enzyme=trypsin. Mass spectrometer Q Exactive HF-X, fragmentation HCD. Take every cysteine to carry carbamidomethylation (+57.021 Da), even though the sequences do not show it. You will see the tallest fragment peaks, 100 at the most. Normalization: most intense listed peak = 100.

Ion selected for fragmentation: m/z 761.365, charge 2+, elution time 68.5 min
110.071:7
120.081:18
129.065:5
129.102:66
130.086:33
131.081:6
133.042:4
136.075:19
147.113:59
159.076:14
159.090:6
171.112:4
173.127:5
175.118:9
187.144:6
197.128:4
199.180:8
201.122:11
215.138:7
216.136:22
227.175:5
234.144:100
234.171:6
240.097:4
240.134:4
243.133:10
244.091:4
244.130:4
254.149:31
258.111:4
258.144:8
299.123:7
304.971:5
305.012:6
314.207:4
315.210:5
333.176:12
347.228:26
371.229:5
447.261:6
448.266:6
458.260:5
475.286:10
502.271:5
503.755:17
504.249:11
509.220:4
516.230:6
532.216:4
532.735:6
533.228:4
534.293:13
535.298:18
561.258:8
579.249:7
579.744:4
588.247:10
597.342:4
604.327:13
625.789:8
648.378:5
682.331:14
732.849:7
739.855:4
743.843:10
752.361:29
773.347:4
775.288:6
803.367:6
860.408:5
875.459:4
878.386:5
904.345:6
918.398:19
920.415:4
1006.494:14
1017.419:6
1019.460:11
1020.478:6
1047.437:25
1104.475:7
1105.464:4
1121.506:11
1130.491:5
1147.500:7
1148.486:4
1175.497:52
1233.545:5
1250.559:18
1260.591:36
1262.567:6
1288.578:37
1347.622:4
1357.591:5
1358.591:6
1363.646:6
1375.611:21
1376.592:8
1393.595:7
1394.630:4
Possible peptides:
#1 GTLEDMRDEQLSK | high, 99%
PTMs: none
Theoretical neutral mass: 1520.7141 Da
Explained intensity: 70%
Peak identities:
y1-H2O 129.102
y1-NH3 130.086
a2 131.081
y1 147.113
b2 159.076
int(LS-CO) 173.127
int(TL-CO) 187.144
int(TL-H2O) 197.128
int(LS) 201.122
int(TL) 215.138
y2-H2O 216.136
y2 234.144
int(LE) 243.133
b3-H2O 254.149
y3 347.228
y4-NH3 458.260
y4 475.286
y8++ 503.755
b5 516.230
int(EDMR) 532.216
y9++ 561.258
b10-H2O++ 579.249
b10-NH3++ 579.744
b10++ 588.247
y5 604.327
y10++ 625.789
y11++ 682.331
y12++ 732.849
p-H2O++ 752.361
b7 803.367
y7 875.459
b8 918.398
y8 1006.494
b9 1047.437
y9 1121.506
a10 1147.500
b10 1175.497
y10-NH3 1233.545
y10 1250.559
a11 1260.591
b11 1288.578
a12 1347.622
b12-H2O 1357.591
b12-NH3 1358.591
y11 1363.646
b12 1375.611